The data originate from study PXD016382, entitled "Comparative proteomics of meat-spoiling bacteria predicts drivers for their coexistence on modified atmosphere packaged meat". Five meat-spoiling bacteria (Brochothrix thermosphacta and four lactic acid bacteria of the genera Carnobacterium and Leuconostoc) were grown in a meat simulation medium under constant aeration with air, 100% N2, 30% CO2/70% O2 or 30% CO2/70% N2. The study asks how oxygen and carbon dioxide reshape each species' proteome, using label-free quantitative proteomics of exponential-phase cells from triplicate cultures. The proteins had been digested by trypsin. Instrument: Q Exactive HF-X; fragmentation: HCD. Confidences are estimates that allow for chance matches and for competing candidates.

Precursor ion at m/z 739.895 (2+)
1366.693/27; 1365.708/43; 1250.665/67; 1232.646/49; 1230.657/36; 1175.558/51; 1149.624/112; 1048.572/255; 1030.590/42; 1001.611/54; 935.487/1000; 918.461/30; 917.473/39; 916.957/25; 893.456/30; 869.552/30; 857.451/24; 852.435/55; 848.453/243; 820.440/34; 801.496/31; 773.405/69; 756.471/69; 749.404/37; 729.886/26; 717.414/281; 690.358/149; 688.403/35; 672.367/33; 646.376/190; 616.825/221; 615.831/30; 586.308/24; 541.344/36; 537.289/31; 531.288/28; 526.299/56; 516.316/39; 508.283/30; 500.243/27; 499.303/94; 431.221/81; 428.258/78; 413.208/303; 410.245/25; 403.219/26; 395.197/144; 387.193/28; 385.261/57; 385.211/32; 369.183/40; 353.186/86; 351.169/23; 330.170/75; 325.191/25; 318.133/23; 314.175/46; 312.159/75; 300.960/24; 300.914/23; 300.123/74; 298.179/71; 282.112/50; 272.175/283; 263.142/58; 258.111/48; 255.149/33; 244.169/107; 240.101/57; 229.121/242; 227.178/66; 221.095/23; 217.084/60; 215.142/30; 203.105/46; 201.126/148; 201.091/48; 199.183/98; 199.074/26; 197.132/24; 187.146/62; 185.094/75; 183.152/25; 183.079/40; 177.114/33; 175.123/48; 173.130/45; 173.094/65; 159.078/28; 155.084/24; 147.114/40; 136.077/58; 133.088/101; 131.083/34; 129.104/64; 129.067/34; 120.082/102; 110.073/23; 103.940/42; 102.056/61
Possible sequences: {"IDTTISMAFNIPR": "99%"}
Calculated monoisotopic mass: 1477.7599 Da
Share of listed intensity explained: 57%
Cleavages seen: 12 of 12
Precursor neutral mass: 1477.775 Da
Stretches of unproven order: none
Ion assignments:
175.123: y1
272.175: y2
385.261: y3
499.303: y4
646.376: y5
717.414: y6
848.453: y7
935.487: y8
1048.572: y9
1149.624: y10
1250.665: y11
1365.708: y12
229.121: b2
330.170: b3
431.221: b4
255.149: y2-NH3
917.473: y8-H2O
918.461: y8-NH3
312.159: b3-H2O
413.208: b4-H2O
526.299: b5-H2O
201.126: a2
185.094: int. TT-H2O
187.146: int. TI-CO
197.132: int. TI-H2O
199.074: int. DT-H2O
203.105: int. TT
215.142: int. TI
217.084: int. DT
300.123: int. DTT-H2O
318.133: int. DTT
325.191: int. NIP
120.082: imm(F)